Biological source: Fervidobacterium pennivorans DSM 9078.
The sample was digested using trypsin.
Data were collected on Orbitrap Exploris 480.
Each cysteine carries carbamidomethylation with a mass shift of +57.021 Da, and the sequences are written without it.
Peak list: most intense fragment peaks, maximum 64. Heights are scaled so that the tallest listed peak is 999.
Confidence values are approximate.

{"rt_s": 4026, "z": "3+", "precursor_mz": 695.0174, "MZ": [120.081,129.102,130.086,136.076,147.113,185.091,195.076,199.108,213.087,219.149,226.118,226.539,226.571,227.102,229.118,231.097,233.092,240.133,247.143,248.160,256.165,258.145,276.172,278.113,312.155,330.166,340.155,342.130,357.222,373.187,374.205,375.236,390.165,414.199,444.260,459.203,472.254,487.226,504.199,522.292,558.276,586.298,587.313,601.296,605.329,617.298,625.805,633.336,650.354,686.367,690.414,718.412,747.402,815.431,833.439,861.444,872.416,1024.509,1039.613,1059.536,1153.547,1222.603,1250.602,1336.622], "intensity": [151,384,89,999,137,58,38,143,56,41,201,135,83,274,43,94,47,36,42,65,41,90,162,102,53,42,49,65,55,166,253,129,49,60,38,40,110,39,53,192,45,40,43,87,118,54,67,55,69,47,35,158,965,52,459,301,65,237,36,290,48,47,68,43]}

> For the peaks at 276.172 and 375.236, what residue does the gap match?
The interval measures 99.064 and matches valine (V), residue mass 99.068.

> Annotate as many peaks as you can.
120.081 = immonium F, 129.102 = y1-H2O+, 130.086 = y1-NH3+, 136.076 = immonium Y, 147.113 = y1+, 185.091 = internal-DP-CO, 199.108 = internal-PE-CO, 213.087 = internal-DP, 219.149 = internal-FV-CO, 226.118 = internal-PQ, 227.102 = internal-PE, 229.118 = internal-ID, 231.097 = internal-TE, 247.143 = internal-FV, 258.145 = y2-H2O+, 276.172 = b2+, 278.113 = internal-YN, 312.155 = internal-VTE-H2O, 330.166 = internal-VTE, 342.130 = internal-DPE, 373.187 = internal-PQF, 374.205 = y6++, 375.236 = b3+, 390.165 = internal-PEY, 472.254 = internal-PQFV, 487.226 = internal-NPQF, 522.292 = y4+, 587.313 = b5-H2O+, 601.296 = internal-PQFVE, 605.329 = b5+, 617.298 = y10-NH3++, 625.805 = y10++, 650.354 = y5+, 690.414 = a6+, 718.412 = b6+, 747.402 = y6+, 815.431 = b7-H2O+, 833.439 = b7+, 861.444 = y7+, 1024.509 = y8+, 1059.536 = b9+, 1153.547 = y9+, 1222.603 = b10+, 1250.602 = y10+

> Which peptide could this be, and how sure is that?
FKVTEIDPEYNPQFVEK
How sure: 99%
Other candidates: nothing close

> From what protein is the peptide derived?
Uncharacterized protein involved in the oxidation of intracellular sulfur (Ferpe_0828, H9UBQ1), residues 89 to 105.

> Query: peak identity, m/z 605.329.
m/z 605.329 corresponds to b5+, i.e. the first 5 residues (FKVTE), charge 1+.

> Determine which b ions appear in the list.
b2, b3, b5, b6, b7, b9 and b10.

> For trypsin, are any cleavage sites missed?
1, located after K2.